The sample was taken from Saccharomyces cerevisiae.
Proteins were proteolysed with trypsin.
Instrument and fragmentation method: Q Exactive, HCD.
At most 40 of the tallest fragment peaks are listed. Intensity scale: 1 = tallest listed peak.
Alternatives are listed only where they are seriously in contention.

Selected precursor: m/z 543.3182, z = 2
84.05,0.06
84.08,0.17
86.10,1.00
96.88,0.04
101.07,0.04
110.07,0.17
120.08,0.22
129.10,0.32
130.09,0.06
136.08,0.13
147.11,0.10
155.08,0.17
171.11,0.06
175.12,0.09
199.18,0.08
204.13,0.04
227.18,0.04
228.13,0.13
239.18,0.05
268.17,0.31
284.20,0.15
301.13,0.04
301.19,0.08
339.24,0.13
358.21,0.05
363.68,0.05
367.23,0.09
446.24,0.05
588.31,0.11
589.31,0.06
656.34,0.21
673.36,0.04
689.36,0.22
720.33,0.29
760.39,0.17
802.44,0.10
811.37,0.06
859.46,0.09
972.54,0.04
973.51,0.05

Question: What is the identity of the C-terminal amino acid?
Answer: It is lysine (K).

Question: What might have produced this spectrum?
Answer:
1. LGLLTGANAAGK (99%)

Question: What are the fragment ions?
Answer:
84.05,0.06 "?"
84.08,0.17 "Imm-K-NH3"
86.10,1.00 "Imm-L/I"
96.88,0.04 "?"
101.07,0.04 "?"
110.07,0.17 "?"
120.08,0.22 "?"
129.10,0.32 "y1-H2O"
130.09,0.06 "y1-NH3"
136.08,0.13 "?"
147.11,0.10 "y1"
155.08,0.17 "?"
171.11,0.06 "b2"
175.12,0.09 "?"
199.18,0.08 "?"
204.13,0.04 "y2"
227.18,0.04 "?"
228.13,0.13 "?"
239.18,0.05 "?"
268.17,0.31 "?"
284.20,0.15 "b3"
301.13,0.04 "?"
301.19,0.08 "?"
339.24,0.13 "?"
358.21,0.05 "?"
363.68,0.05 "?"
367.23,0.09 "?"
446.24,0.05 "?"
588.31,0.11 "y7"
589.31,0.06 "?"
656.34,0.21 "?"
673.36,0.04 "?"
689.36,0.22 "y8"
720.33,0.29 "?"
760.39,0.17 "?"
802.44,0.10 "y9"
811.37,0.06 "?"
859.46,0.09 "?"
972.54,0.04 "y11"
973.51,0.05 "?"

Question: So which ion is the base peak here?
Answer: m/z: 86.10 | Ion: Imm-L/I | Description: the immonium ion of leucine or isoleucine

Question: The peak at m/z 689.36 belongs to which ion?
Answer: The ion y8 gives the peak at m/z 689.36; it corresponds to the last 8 residues (TGANAAGK), charge 1+.

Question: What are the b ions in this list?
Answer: b2 and b3.

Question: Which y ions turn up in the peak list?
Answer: y1, y2, y7, y8, y9 and y11.